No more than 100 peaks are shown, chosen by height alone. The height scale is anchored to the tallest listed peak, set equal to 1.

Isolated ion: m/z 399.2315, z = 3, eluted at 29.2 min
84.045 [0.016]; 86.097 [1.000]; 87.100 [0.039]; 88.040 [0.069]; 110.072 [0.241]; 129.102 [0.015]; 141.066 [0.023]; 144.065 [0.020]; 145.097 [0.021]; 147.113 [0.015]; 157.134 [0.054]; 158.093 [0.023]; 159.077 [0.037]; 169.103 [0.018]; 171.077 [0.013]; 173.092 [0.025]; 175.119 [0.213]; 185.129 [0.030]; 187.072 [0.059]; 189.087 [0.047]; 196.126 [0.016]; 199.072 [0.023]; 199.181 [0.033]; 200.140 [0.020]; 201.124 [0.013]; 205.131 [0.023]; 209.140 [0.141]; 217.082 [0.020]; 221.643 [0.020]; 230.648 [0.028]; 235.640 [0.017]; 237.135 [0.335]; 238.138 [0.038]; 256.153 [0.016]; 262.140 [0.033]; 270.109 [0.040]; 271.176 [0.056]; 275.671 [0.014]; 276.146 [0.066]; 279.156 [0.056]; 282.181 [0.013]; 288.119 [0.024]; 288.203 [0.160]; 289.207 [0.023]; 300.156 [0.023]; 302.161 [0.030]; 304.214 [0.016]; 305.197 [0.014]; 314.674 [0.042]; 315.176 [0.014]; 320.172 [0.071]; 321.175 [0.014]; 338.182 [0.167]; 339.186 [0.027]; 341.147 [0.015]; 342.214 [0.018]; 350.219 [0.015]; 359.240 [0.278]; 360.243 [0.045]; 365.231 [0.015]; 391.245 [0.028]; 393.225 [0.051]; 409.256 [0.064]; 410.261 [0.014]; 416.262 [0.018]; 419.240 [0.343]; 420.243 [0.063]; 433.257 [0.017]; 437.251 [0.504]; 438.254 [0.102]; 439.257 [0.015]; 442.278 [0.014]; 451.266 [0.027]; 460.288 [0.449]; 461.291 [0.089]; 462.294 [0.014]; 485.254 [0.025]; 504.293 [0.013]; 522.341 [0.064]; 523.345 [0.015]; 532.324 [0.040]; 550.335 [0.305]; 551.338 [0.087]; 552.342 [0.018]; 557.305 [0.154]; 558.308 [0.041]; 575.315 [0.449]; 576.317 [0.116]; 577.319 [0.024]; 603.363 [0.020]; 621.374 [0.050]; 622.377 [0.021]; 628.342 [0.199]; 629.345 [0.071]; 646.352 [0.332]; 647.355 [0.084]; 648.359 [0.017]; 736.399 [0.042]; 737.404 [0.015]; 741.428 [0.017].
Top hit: HVTVLADTAIR - almost certain
Mods: none
Formula: C52H90N16O16
Calculated monoisotopic mass: 1194.6721 Da
Intensity explained: 93%
Bond coverage: 9 of 10
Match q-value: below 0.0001
From protein: ATP synthase epsilon chain (atpC, Q0K5M8)
Residues: 75-85
Species: Cupriavidus necator
Precursor neutral mass: 1194.673 Da
Stretches of unproven order: H1-V2
Fragment annotation: 86.097 [immonium L/I]; 437.251 [b4]; 460.288 [y4]; 575.315 [y5]; 419.240 [b4-H2O]; 237.135 [b2]; 646.352 [y6]; 550.335 [b5]; 359.240 [y3]; 110.072 [immonium H]; 175.119 [y1]; 628.342 [y6-H2O]; 338.182 [b3]; 288.203 [y2]; 557.305 [y5-H2O]; 209.140 [a2]; 576.317 [y5 iso1]; 438.254 [b4 iso1]; 461.291 [y4 iso1]; 551.338 [b5 iso1]; 647.355 [y6 iso1]; 320.172 [b3-H2O]; 629.345 [y6-H2O iso1]; 88.040 [immonium D]; 409.256 [a4]; 522.341 [a5]; 420.243 [b4-H2O iso1]; 187.072 [internal-AD]; 279.156 [y5-H2O^2]; 271.176 [y2-NH3]; 157.134 [internal-LA-CO]; 393.225 [precursor-H2O^3]; 621.374 [b6]; 189.087 [internal-DT-CO]; 360.243 [y3 iso1]; 736.399 [b7]; 314.674 [y6-H2O^2]; 558.308 [y5-H2O iso1]; 532.324 [b5-H2O]; 270.109 [internal-ADT-H2O]; 87.100 [immonium L/I iso1]; 238.138 [b2 iso1]; 159.077 [internal-AD-CO]; 185.129 [internal-LA]; 230.648 [y4^2]; 339.186 [b3 iso1]; 173.092 [internal-TA]; 288.119 [internal-ADT]; 577.319 [y5 iso2]; 300.156 [internal-LAD]; 158.093 [y1-NH3]; 199.072 [internal-DT-H2O]; 289.207 [y2 iso1]; 145.097 [internal-TA-CO]; 622.377 [b6 iso1]; 603.363 [b6-H2O]; 217.082 [internal-DT]; 221.643 [y4-H2O^2]; 342.214 [y3-NH3]; 552.342 [b5 iso2]; 648.359 [y6 iso2]; 741.428 [y7-H2O]; 737.404 [b7 iso1]; 523.345 [a5 iso1]; 439.257 [b4 iso2]; 410.261 [a4 iso1]; 442.278 [y4-H2O]; 321.175 [b3-H2O iso1]; 275.671 [b5^2]; 462.294 [y4 iso2]; 315.176 [y6-H2O^2 iso1]; 201.124 [internal-VT]

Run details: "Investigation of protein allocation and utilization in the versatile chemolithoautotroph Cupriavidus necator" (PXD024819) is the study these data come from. Organism: Cupriavidus necator H16. Experimental condition: strain: H16 (DSM 428); genome: GCA_000009285.2; material: whole cells; setting: chemostat steady state; medium: minimal medium, ammonium limitation (fructose carbon source); dilution rate: 0.25 per hour. Protein cleavage by trypsin. Instrument: Q Exactive HF, HCD.